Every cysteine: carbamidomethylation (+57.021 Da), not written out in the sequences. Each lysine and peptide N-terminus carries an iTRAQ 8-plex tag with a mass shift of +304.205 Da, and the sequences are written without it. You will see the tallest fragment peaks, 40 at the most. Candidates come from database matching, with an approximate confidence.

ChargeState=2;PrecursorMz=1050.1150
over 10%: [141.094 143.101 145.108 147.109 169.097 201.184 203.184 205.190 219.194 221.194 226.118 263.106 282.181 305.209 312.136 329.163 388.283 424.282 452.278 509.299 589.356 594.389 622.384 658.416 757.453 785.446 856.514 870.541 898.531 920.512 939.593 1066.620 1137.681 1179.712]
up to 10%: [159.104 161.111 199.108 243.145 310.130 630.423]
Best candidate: FGIYLPALPQKPM(ox) (0.99)
Modified residues: oxidation on M13
Error: +2.1 ppm
Share of listed intensity explained: 74%
Backbone bonds with an ion: 8 of 12
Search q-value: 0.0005
Source protein: Nucleolar protein 10 (PTTT1_LOCUS1571, A0A8J9X0P8)
Measured neutral mass: 2098.215 Da
Explained peaks:
169.097: int PA
199.108: y2-CH4SO
226.118: int PQ
263.106: y2
282.181: int LPA
305.209: tag ion
424.282: a1
452.278: b1
509.299: b2
594.389: a3
622.384: b3
658.416: int PQK
757.453: a4
785.446: b4
856.514: y5-CH4SO
870.541: a5
898.531: b5
920.512: y5
939.593: int PALPQK
1066.620: b7
1137.681: y8-CH4SO
1179.712: b8

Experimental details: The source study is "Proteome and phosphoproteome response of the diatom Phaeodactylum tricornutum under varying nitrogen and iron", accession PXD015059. The sample derives from Phaeodactylum tricornutum. Conditions of this sample: material: cells. The proteins underwent trypsin digestion. Instrument of acquisition: LTQ Orbitrap Velos.